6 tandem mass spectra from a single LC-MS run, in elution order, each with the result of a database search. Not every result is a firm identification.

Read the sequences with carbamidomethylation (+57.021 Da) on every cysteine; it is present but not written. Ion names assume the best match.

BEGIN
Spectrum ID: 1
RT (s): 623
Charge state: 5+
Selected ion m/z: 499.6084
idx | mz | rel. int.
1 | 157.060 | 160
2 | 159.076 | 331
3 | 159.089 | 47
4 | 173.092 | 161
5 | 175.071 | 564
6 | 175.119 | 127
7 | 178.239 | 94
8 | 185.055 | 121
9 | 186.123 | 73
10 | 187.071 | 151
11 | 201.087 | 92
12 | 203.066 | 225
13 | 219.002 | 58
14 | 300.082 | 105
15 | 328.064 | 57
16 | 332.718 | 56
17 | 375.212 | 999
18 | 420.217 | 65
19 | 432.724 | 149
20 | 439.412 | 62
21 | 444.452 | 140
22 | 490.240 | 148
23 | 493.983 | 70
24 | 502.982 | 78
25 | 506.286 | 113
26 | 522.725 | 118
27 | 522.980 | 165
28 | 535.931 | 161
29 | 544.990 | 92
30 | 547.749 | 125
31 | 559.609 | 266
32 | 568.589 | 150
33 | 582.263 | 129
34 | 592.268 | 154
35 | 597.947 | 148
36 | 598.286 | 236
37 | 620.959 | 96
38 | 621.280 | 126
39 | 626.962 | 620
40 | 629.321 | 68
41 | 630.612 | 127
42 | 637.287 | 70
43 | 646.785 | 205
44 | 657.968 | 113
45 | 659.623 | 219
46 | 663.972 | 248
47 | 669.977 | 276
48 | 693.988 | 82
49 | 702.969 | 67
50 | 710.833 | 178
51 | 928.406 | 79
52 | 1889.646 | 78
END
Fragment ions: 159.076 -> DA-CO internal, 173.092 -> AE-CO internal, 175.071 -> a2, 175.119 -> y1, 185.055 -> b2-H2O, 186.123 -> GK internal, 187.071 -> DA internal, 201.087 -> AE internal, 203.066 -> b2, 300.082 -> b3-H2O, 375.212 -> y6++, 432.724 -> y7++, 490.240 -> y8++, 506.286 -> y4, 547.749 -> y9++, 568.589 -> y14+++, 582.263 -> y10-H3PO4++, 592.268 -> y15+++, 630.612 -> y16+++, 646.785 -> y11-H3PO4++, 659.623 -> y17+++, 710.833 -> y12-H3PO4++
First choice: DSDAESDAGKKES(ph)DDDSRPPHR, probability 99%
Error: +0.6 ppm | Share of listed intensity explained: 54%

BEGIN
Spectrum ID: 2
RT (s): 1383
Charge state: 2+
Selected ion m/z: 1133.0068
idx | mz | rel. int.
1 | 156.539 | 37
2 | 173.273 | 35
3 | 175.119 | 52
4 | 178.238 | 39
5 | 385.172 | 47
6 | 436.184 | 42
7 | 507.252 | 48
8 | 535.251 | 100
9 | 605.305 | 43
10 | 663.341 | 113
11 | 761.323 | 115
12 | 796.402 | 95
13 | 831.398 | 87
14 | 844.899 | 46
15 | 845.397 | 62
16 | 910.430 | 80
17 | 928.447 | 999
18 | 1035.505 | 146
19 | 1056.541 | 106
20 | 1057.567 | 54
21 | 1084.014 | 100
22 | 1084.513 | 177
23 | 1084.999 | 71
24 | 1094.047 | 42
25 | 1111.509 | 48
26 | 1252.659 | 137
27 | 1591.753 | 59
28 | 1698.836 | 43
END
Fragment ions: 175.119 -> y1, 385.172 -> b4-H2O, 605.305 -> y7, 831.398 -> y9, 844.899 -> y17++, 845.397 -> y17++ 13C, 910.430 -> y10-H2O, 928.447 -> y10, 1056.541 -> y11, 1084.014 -> p-H3PO4++, 1084.513 -> p-H3PO4++ 13C, 1111.509 -> b12-H3PO4, 1252.659 -> y13
First choice: SVSESSPGDS(ph)PVKPPEGSSGAAR, probability 70%; alternatively SVSESS(ph)PGDSPVKPPEGSSGAAR, probability 5%
The peaks do not settle the modification site.

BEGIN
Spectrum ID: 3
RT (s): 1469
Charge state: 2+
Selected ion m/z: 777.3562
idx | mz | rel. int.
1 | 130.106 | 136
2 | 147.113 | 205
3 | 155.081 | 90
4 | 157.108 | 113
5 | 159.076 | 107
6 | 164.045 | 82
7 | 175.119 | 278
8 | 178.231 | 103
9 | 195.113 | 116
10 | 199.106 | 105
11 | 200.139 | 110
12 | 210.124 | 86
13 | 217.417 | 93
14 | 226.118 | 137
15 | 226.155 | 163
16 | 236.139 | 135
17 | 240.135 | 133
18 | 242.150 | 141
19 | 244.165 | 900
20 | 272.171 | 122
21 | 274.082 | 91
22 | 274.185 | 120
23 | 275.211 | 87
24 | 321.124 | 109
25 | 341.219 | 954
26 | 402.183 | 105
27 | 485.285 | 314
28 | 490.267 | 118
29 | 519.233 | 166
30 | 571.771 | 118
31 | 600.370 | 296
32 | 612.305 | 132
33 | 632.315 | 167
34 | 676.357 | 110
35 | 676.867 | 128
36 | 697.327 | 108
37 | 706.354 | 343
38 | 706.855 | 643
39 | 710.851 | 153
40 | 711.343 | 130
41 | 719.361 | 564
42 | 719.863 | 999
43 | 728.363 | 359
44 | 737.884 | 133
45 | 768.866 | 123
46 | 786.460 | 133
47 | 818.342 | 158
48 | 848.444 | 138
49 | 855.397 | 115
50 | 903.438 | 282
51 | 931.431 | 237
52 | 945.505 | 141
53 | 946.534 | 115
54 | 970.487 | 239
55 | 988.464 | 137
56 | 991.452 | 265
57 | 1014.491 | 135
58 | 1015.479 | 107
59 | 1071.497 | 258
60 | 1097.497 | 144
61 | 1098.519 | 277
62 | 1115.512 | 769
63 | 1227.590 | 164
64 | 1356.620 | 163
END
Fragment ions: 147.113 -> y1, 226.155 -> y2-H2O, 244.165 -> y2, 341.219 -> y3, 728.363 -> p-H3PO4++, 818.342 -> b7, 903.438 -> a8, 931.431 -> b8, 991.452 -> y9-H2O, 1115.512 -> b10-H3PO4
First choice: RQEMESGITT(ph)PPK, probability 70%; alternatively RQEMESGIT(ph)TPPK, probability 15%
The peaks do not settle the modification site.

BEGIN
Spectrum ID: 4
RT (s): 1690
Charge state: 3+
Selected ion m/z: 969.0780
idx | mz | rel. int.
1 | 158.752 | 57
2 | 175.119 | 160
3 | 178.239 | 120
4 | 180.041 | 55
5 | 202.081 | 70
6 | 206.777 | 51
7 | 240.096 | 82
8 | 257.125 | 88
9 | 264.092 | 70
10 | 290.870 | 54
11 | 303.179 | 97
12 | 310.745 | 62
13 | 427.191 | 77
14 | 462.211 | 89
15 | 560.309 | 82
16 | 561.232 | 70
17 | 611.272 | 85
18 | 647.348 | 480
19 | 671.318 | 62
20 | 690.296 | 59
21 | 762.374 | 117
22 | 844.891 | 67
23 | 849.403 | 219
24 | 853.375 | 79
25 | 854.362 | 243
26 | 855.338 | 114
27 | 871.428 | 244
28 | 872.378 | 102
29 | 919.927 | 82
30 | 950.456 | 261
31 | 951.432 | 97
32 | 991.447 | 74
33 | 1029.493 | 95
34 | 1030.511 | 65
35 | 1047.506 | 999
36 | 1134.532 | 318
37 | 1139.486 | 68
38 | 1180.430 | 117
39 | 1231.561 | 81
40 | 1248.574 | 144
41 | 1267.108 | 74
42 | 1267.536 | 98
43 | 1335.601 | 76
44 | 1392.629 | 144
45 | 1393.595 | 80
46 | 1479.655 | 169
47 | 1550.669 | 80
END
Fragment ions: 175.119 -> y1, 202.081 -> NS internal, 240.096 -> b2-NH3, 257.125 -> b2, 303.179 -> y2, 560.309 -> y5, 647.348 -> y6, 671.318 -> b6, 762.374 -> y7, 849.403 -> y8, 950.456 -> y9, 1029.493 -> y10-H2O, 1047.506 -> y10, 1134.532 -> y11, 1180.430 -> b10-NH3, 1231.561 -> y12-NH3, 1248.574 -> y12, 1335.601 -> y13, 1392.629 -> y14, 1479.655 -> y15
First choice: QQNSGRMS(ph)PMGTASGSNSPTSDSASVQR, probability 80%; alternatively QQNSGRMSPMGT(ph)ASGSNSPTSDSASVQR, probability 10%
The peaks do not settle the modification site.

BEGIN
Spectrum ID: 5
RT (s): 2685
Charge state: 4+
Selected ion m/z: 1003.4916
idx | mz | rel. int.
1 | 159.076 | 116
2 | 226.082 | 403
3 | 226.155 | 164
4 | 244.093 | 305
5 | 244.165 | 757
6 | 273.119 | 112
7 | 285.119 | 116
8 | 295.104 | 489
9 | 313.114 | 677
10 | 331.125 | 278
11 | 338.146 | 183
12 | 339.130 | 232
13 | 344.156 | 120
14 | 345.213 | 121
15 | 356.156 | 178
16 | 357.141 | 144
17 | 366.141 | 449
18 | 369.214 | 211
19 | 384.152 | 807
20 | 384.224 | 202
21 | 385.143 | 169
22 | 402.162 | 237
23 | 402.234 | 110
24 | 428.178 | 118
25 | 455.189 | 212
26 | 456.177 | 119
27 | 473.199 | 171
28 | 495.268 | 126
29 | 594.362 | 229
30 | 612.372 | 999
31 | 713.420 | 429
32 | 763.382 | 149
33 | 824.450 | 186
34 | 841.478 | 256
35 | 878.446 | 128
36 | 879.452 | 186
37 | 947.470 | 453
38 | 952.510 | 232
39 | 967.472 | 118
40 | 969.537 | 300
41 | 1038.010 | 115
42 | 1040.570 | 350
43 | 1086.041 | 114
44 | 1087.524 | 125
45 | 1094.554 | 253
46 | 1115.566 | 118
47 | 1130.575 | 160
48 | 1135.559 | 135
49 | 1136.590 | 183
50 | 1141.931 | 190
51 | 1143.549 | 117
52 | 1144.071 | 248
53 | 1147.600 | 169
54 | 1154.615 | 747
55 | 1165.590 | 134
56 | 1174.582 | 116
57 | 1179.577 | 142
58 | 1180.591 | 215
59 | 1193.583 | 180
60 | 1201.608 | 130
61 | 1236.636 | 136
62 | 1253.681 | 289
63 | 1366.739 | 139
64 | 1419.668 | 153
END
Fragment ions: 159.076 -> SA internal, 226.082 -> b2-H2O, 226.155 -> y2-H2O, 244.093 -> b2, 244.165 -> y2, 273.119 -> NSA internal, 313.114 -> b3-H2O, 331.125 -> b3, 344.156 -> NSAA internal, 345.213 -> y3, 369.214 -> TPLG internal, 384.152 -> b4-H2O, 384.224 -> y4-H2O, 402.162 -> b4, 402.234 -> y4, 455.189 -> b5-H2O, 456.177 -> b5-NH3, 473.199 -> b5, 495.268 -> PSPGR internal, 594.362 -> y6-H2O, 612.372 -> y6, 713.420 -> y7, 824.450 -> y8-NH3, 841.478 -> y8, 952.510 -> y9-NH3, 969.537 -> y9, 1040.570 -> y10, 1154.615 -> y11, 1253.681 -> y12, 1419.668 -> b15-H3PO4
First choice: ENSAAPSPGRPQSAS(ph)PAKEEQKSETLVNAQQTPLGTPK, probability 40%; alternatively ENSAAPSPGRPQS(ph)ASPAKEEQKSETLVNAQQTPLGTPK, probability 25%; alternatively ENSAAPS(ph)PGRPQSASPAKEEQKSETLVNAQQTPLGTPK, probability 15%; alternatively ENSAAPSPGRPQSASPAKEEQKS(ph)ETLVNAQQTPLGTPK, probability 5%
The peaks do not settle the modification site.

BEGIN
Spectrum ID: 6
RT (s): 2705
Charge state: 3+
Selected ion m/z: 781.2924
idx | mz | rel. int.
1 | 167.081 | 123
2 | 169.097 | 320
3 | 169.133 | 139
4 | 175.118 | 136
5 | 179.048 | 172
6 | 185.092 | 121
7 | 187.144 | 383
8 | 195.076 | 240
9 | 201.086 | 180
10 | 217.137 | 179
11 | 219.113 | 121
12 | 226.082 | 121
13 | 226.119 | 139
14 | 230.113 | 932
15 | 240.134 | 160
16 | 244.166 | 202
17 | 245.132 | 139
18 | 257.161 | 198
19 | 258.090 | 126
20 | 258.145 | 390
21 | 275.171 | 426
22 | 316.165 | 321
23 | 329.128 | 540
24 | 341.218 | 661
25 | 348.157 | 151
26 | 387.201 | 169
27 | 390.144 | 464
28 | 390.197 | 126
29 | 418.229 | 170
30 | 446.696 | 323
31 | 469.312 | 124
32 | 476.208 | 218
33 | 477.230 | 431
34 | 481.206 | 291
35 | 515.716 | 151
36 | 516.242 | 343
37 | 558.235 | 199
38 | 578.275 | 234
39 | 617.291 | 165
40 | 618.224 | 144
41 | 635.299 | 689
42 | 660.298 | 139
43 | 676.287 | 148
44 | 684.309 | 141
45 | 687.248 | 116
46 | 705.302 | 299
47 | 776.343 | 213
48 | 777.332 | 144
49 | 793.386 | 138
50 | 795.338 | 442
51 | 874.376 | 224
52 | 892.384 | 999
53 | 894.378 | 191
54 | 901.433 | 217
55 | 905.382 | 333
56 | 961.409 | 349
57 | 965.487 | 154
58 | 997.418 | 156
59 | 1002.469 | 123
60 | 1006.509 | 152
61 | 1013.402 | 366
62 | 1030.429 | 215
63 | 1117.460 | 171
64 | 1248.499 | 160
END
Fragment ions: 169.097 -> PA internal, 201.086 -> AE internal, 219.113 -> AF internal, 230.113 -> b2, 257.161 -> y2-H2O, 258.090 -> CP internal, 258.145 -> y2-NH3, 275.171 -> y2, 316.165 -> PAF internal, 329.128 -> CPA internal, 348.157 -> FAE internal, 387.201 -> PAFA internal, 390.144 -> b3, 390.197 -> y3, 446.696 -> y8++, 477.230 -> y4, 481.206 -> y9-H3PO4++, 516.242 -> PAFAE internal, 558.235 -> b5, 578.275 -> y5, 617.291 -> y6-H2O, 635.299 -> y6, 705.302 -> b6, 776.343 -> b7, 874.376 -> y8-H2O, 892.384 -> y8, 905.382 -> b8, 961.409 -> y9-H3PO4
First choice: TQCPAFAEMSCS(ph)PCGTSDQK, probability 95%
Error: +1.4 ppm | Share of listed intensity explained: 58%

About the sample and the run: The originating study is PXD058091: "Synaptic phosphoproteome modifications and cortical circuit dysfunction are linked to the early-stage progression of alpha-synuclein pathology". The sample was sourced from Mus musculus. Sample conditions: strain: C57; material: sensorimotor cortex homogenate; treatment: alpha-synuclein preformed fibrils; time: 3 months post-injection; extract: phosphopeptide enrichment (PolyMAC). Digestion: trypsin. Mass spectrometer Orbitrap Fusion Lumos, fragmentation HCD.